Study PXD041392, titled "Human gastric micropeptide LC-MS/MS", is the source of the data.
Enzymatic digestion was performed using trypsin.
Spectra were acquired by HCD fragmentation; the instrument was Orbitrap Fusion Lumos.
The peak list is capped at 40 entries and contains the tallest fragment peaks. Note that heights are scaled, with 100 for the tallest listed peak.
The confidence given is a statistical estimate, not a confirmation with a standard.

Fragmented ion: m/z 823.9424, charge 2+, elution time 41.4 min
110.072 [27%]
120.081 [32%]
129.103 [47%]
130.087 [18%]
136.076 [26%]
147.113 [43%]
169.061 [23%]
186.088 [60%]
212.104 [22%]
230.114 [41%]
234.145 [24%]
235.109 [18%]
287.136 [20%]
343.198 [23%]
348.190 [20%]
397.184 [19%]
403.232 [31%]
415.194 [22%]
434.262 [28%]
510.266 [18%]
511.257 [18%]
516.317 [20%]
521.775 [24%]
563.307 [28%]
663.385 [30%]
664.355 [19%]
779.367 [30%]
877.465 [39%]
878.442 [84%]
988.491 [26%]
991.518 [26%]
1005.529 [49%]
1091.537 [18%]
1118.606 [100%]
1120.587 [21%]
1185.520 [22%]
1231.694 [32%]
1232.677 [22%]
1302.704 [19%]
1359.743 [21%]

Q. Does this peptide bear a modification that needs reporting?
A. None to report.

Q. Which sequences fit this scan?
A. GQTGAILQDTVESLSK
Estimated confidence: very strong

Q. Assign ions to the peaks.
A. 878.442 y8, 186.088 b2, 129.103 y1-H2O, 147.113 y1, 230.114 int TGA, 563.307 y5, 434.262 y4, 988.491 y9-H2O, 234.145 y2, 169.061 b2-NH3, 343.198 int TGAI, 1232.677 y11, 212.104 int TGA-H2O, 415.194 b5, 287.136 b3, 397.184 b5-H2O, 510.266 b6-H2O, 130.087 y1-NH3, 511.257 b6-NH3